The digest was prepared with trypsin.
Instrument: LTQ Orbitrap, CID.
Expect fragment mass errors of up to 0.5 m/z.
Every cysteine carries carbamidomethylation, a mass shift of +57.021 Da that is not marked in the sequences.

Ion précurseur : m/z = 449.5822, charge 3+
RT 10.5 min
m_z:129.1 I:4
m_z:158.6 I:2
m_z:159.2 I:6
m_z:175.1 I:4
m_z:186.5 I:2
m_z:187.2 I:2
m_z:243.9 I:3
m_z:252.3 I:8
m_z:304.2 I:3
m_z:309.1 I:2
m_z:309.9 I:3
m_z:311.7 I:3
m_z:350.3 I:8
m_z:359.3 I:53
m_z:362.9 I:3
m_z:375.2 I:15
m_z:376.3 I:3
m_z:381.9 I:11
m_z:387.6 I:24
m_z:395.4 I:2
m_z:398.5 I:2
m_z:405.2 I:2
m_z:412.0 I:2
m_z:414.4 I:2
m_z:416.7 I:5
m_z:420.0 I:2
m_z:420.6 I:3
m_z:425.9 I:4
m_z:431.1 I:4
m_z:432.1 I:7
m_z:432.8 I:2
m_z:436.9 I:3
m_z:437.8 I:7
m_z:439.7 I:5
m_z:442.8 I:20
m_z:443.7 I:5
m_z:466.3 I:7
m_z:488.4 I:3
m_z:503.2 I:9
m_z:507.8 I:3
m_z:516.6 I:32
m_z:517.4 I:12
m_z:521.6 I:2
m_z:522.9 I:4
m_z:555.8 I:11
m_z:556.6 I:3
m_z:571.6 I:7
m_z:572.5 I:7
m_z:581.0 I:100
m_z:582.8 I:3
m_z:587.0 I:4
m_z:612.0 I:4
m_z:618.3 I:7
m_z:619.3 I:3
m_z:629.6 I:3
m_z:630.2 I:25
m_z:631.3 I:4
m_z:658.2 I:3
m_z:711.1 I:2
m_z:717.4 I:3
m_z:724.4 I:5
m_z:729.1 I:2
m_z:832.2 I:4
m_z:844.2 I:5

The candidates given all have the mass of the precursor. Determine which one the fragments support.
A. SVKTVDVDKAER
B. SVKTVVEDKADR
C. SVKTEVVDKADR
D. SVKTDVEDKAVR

Candidate A, SVKTVDVDKAER. Matched ions (b and y): 20 for A, 10 for B, 9 for C and 12 for D.

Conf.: 99%
Assignments: 175.1 is y(1), 304.2 is y(2), 350.3 is y(6)-H2O++, 359.3 is y(6)++, 375.2 is y(3), 376.3 is y(3) 13C, 387.6 is y(10)+++, 416.7 is y(7)++, 466.3 is y(8)++, 503.2 is y(4), 516.6 is y(9)++, 581.0 is y(10)++, 618.3 is y(5), 619.3 is y(5) 13C, 630.2 is b(6) or y(11)++, 717.4 is y(6)